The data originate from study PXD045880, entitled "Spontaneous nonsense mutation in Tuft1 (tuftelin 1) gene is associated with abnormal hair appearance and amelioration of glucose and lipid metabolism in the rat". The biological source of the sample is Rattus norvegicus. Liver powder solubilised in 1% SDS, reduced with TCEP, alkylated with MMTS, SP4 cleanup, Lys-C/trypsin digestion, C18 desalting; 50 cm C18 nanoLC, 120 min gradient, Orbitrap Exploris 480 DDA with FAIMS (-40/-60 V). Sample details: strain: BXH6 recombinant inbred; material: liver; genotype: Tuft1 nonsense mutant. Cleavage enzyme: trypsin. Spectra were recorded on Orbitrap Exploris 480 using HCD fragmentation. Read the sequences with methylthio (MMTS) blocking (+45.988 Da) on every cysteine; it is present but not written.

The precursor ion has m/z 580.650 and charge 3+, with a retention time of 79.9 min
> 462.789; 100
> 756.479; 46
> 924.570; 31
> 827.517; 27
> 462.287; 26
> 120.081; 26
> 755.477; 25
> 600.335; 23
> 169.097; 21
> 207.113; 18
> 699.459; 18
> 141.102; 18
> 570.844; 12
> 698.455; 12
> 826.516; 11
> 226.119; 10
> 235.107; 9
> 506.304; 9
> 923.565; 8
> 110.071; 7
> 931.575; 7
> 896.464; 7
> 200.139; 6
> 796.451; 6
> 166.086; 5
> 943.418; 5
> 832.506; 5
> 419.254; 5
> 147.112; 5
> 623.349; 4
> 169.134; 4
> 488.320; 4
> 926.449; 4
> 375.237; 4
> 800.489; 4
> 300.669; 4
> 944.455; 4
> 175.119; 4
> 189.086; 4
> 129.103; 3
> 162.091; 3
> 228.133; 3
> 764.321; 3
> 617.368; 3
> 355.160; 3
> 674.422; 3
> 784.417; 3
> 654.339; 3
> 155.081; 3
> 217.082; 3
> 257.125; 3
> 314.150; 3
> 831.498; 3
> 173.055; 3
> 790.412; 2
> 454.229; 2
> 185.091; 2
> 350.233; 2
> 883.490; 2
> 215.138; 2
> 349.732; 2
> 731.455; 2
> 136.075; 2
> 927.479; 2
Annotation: 147.112 (y1), 600.335 (y6), 300.669 (y6(2+)), 796.451 (y8), 883.490 (y9), 169.097 (b2), 623.349 (b6), 129.103 (y1-18), 141.102 (a2), 120.081 (imm F)
Proposed sequence: APLNVQFSSPVPGEAVK
Certainty: 90%
Alternatives: none found
Mods: none
Calculated monoisotopic mass: 1738.9254 Da
Intensity explained: 18%
Backbone bonds with an ion: 6 of 16
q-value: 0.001
From protein: Filamin B (Flnb, A0A0G2JXT8)
Species: Rattus norvegicus
Measured neutral mass: 1738.928 Da
Stretches of unproven order: A1-P2, L3-Q6, F7-S8, P10-V11, P12-V16
Probably mixed in: FSPAGPILSIR/2 at m/z 579.34, with 175.119 (y1), 235.107 (b2), 488.320 (y4), 698.455 (y6), 755.477 (y7), 826.516 (y8), 923.565 (y9)